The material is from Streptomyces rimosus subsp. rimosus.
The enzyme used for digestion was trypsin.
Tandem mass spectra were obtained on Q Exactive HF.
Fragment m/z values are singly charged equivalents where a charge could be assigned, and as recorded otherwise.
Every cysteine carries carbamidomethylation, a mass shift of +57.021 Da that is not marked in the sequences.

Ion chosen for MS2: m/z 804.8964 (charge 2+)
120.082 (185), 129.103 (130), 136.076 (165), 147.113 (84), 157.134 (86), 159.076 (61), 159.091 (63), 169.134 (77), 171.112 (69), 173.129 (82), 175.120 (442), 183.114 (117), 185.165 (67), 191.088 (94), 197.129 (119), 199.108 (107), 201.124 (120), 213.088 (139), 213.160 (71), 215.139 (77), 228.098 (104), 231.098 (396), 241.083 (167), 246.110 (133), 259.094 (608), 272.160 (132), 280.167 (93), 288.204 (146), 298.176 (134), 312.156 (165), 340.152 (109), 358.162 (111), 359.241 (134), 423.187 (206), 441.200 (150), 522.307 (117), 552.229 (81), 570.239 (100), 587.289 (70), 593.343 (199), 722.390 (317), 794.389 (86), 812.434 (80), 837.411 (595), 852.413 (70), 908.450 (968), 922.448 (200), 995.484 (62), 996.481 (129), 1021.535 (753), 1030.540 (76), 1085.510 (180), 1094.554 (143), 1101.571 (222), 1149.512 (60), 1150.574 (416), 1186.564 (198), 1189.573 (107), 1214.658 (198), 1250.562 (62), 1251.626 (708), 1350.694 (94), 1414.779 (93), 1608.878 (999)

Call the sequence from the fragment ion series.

At charge 2+, a precursor m/z of 804.8964 gives a neutral mass of 1607.778 Da.

y series read C-terminus first; origin at water plus a proton (19.018):
y1 175.120: +156.102 = R
y2 288.204: +113.084 = L/I
y3 359.241: +71.037 = A
y4 522.307: +163.066 = Y
y5 593.343: +71.036 = A
y6 722.390: +129.047 = E
y7 837.411: +115.021 = D
y8 908.450: +71.039 = A
y9 1021.535: +113.085 = L/I
y10 1150.574: +129.039 = E
y11 1251.626: +101.052 = T
y12 1350.694: +99.068 = V
From the final y ion to the full peptide (MH+): 258.09 = tentatively E + E

b-ion series, N-terminus onward, starting at 1.007 (a proton):
b2 259.094: +258.087 = tentatively E + E
b3 358.162: +99.068 = V

The steps fix <gap 258.087>VTELADEAYALR, where a mass stands for residues that they leave open. L stands for leucine or isoleucine, which have the same mass.

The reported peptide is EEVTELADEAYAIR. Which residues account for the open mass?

258.087 Da is EE, whose residues add up to 258.085.
Its calculated mass is 1607.768 Da, and the precursor gives 1607.778.

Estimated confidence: probable, 90%
Peaks accounted for: 136.08 (immonium Y), 173.13 (VT-CO internal), 175.12 (y1), 183.11 (VT-H2O internal), 201.12 (VT internal), 231.10 (a2), 241.08 (b2-H2O), 259.09 (b2), 288.20 (y2), 340.15 (b3-H2O), 358.16 (b3), 359.24 (y3), 441.20 (b4-H2O), 522.31 (y4), 570.24 (b5-H2O), 593.34 (y5), 722.39 (y6), 837.41 (y7), 908.45 (y8), 1021.54 (y9), 1150.57 (y10), 1251.63 (y11), 1350.69 (y12)